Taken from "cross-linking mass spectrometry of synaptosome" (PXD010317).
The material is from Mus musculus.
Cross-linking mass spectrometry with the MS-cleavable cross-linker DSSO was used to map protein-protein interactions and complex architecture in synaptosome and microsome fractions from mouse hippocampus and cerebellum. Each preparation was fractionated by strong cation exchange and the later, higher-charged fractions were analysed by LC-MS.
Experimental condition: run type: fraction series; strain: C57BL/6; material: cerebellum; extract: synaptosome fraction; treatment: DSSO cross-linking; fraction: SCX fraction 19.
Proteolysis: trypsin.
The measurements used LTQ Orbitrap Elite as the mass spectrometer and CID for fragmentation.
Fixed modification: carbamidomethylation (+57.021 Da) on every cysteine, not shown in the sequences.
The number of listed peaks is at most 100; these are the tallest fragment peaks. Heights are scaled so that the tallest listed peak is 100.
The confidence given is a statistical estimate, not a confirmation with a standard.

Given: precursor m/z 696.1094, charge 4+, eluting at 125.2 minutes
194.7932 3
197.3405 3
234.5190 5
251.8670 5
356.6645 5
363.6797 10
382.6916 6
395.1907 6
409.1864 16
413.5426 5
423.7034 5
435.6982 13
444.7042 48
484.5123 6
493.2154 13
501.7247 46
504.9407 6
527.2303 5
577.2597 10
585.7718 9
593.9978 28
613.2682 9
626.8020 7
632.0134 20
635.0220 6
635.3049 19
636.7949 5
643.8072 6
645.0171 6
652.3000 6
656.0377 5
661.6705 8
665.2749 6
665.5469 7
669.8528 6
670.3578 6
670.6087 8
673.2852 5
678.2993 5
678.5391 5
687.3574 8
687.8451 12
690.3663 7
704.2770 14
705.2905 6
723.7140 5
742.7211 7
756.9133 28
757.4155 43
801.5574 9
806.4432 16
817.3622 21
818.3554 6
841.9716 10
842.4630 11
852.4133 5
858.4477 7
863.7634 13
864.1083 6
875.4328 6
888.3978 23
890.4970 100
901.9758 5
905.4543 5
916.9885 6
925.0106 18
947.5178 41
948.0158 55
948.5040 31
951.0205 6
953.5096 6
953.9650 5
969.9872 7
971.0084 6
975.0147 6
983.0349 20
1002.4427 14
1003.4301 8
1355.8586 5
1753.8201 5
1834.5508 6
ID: RGSAGDCLANPAVPWSQGIDIERALK [strong]
Molecular formula: C119H193N37O38S; Monoisotopic mass: 2780.4028 Da; From protein: Glutamate receptor 3 (Gria3, Q9Z2W9); Residues: 328-353; Protein's organism: Mus musculus; Observed mass: 2780.408 Da; Residues whose order the peaks leave open: R1-C7, P14-K26
Annotated peaks: b8++ = 409.1864; b9-H2O++ = 435.6982; b9++ = 444.7042; b10-NH3++ = 493.2154; b10++ = 501.7247; y13+++ = 504.9407; b12-NH3++ = 577.2597; b12++ = 585.7718; y16+++ = 593.9978; y17+++ = 632.0134; b13++ = 635.3049; b7 = 704.2770; y13++ = 756.9133; y13++ isotope = 757.4155; y14++ = 806.4432; b8 = 817.3622; y15++ = 841.9716; b9 = 888.3978; y16++ = 890.4970; y17++ = 947.5178; y17++ isotope = 948.0158; y18++ = 983.0349; b10 = 1002.4427